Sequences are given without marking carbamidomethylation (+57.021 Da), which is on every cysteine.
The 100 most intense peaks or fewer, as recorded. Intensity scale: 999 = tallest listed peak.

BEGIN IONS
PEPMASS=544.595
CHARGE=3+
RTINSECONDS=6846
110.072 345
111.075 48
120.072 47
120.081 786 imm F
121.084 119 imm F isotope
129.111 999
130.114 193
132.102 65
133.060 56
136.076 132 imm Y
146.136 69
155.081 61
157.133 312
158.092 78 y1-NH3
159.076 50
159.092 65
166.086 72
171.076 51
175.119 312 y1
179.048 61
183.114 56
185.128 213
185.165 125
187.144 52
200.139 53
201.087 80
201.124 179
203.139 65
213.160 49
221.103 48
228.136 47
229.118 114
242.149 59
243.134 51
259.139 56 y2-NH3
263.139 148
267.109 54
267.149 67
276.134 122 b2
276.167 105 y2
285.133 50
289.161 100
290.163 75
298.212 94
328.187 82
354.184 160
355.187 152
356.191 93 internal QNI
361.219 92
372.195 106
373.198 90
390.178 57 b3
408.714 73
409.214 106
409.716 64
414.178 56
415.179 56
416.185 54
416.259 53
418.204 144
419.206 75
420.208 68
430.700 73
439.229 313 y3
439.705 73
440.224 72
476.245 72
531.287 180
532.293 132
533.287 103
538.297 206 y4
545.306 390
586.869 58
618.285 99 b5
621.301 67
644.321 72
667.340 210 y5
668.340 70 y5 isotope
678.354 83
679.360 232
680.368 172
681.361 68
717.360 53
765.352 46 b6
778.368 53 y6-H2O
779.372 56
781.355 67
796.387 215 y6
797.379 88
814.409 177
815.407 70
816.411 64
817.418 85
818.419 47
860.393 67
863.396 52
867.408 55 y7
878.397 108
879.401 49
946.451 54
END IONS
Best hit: FQNIDFAEEVYTR
Estimated confidence: 0.99
Modified residues: none
Share of listed intensity explained: 27%
Backbone bonds with an ion: 10 of 12
Neutral mass: 1630.763 Da
Stretches of unproven order: F1-Q2, I4-D5

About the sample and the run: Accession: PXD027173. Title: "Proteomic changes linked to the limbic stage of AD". Sample: Homo sapiens. Sample conditions: material: brain tissue, entorhinal cortex; clinical group: Alzheimer's disease (Braak stage III-IV); extract: NAS-d3 chemical acetylation, unenriched peptides (global proteome and acetylome). The protease used was trypsin. Setup: Q Exactive HF, HCD.